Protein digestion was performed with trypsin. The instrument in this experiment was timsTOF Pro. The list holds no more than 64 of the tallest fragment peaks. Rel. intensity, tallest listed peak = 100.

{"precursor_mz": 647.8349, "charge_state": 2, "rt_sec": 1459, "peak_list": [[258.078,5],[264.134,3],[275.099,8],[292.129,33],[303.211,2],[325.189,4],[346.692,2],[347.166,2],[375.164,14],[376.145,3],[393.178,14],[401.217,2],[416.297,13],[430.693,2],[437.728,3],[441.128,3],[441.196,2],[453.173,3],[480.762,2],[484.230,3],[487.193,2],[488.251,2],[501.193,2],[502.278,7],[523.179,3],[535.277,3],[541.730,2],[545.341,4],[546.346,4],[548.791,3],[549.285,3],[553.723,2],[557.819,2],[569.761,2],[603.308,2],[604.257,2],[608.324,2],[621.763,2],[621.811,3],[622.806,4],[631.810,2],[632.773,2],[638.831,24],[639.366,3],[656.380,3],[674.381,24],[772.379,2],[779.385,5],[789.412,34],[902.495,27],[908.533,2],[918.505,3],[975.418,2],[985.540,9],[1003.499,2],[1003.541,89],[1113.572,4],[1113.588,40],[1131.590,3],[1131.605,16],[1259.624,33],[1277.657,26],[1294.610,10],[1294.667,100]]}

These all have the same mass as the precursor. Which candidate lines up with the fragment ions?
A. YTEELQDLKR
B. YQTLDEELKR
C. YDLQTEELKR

It is B, YQTLDEELKR.

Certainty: 99%
Annotation:
- 1294.67: precursor
- 1003.54: y8
- 1113.59: y9-H2O
- 789.41: y6
- 292.13: b2
- 902.50: y7
- 674.38: y5
- 638.83: precursor-H2O++
- 1131.61: y9
- 375.16: b3-H2O
- 393.18: b3
- 416.30: y3
- 985.54: y8-H2O
- 275.10: b2-NH3
- 502.28: y8++
- 545.34: y4
- 376.15: b3-NH3
- 264.13: a2
- 656.38: y5-H2O
- 488.25: b4-H2O
- 604.26: b5-NH3
- 772.38: y6-NH3
- 975.42: b8-NH3
- 303.21: y2